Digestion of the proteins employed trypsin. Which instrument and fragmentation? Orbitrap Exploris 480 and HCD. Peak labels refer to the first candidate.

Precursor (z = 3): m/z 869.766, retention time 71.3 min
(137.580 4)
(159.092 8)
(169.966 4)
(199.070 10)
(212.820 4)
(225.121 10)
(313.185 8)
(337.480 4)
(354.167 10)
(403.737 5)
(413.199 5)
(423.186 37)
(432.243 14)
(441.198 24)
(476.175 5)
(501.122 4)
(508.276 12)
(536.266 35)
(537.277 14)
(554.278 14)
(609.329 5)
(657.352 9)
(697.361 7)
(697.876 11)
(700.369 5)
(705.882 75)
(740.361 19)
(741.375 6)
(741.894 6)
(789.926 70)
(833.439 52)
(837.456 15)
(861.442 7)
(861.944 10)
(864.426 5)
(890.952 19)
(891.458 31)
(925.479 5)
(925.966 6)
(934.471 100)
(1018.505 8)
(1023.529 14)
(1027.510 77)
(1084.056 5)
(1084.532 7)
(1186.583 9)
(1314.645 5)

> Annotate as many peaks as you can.
403.74 (y7²⁺), 432.24 (y8²⁺), 657.35 (y13²⁺), 705.88 (y14²⁺), 789.93 (y16²⁺), 833.44 (y17²⁺), 890.95 (y18²⁺), 934.47 (y19²⁺), 1027.51 (y20²⁺), 1084.06 (y21²⁺), 225.12 (b2), 354.17 (b3), 441.20 (b4), 554.28 (b5), 740.36 (b6), 697.36 (y14-NH3²⁺), 925.48 (y19-H2O²⁺), 925.97 (y19-NH3²⁺), 1018.51 (y20-H2O²⁺), 423.19 (b4-H2O), 536.27 (b5-H2O), 413.20 (a4), 476.18 (internal WSDS), 159.09 (W immonium), 891.46 (y18²⁺ isotope)

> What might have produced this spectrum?
[Gln->pyro-Glu]-QLESLWSDSPAPPGPQAGPPSRPPR, confident

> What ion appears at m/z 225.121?
m/z: 225.121 | Ion: b2 | Description: the first 2 residues (QL), charge 1+

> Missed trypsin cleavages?
Zero.

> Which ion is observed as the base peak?
The peak at m/z 934.471 belongs to y19²⁺, i.e. the last 19 residues (SDSPAPPGPQAGPPSRPPR), charge 2+.